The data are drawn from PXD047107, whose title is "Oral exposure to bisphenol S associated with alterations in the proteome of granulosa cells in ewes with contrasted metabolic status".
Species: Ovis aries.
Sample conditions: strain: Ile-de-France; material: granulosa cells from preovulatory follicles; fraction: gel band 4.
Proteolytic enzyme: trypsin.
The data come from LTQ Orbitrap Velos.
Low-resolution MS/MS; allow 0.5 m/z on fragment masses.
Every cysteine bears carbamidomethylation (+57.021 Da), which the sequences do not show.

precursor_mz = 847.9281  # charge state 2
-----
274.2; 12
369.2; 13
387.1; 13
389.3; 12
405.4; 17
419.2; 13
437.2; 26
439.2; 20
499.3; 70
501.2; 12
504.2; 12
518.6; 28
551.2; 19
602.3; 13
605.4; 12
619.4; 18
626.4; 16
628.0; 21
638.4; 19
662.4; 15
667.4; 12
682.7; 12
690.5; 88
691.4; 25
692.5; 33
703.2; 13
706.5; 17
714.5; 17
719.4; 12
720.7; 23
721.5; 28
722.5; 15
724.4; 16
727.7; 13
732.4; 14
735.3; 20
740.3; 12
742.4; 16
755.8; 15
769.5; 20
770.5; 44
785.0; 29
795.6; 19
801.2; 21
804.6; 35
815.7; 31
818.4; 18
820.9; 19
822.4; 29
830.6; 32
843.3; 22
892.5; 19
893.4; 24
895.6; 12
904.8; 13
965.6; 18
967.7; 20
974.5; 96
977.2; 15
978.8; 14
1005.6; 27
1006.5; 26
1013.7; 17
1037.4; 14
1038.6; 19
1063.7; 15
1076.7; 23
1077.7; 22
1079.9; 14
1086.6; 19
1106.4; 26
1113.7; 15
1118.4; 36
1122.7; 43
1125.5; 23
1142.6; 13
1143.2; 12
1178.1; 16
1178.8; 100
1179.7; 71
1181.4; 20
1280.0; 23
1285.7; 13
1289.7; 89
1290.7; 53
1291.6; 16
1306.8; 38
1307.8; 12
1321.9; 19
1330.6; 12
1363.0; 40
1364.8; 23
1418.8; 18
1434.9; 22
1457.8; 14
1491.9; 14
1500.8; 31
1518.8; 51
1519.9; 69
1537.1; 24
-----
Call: PYKQGFGNIATNAEGK
Match confidence: very high
Modified residues: none | Elemental formula: C75H115N21O24 | Calculated monoisotopic mass: 1693.8424 Da | Peptide ends: one end was not made by the enzyme
Peak labels: y6 (619.4), y7 (690.5), y10 (974.5), y12 (1178.8), y13 (1306.8), y14 (1434.9), b3 (389.3), b6 (721.5), b8 (892.5), b9 (1005.6), b10 (1076.7), b14 (1491.9), y7 M+1 (691.4), b6 M+1 (722.5), y12 M+1 (1179.7), y13 M+1 (1307.8)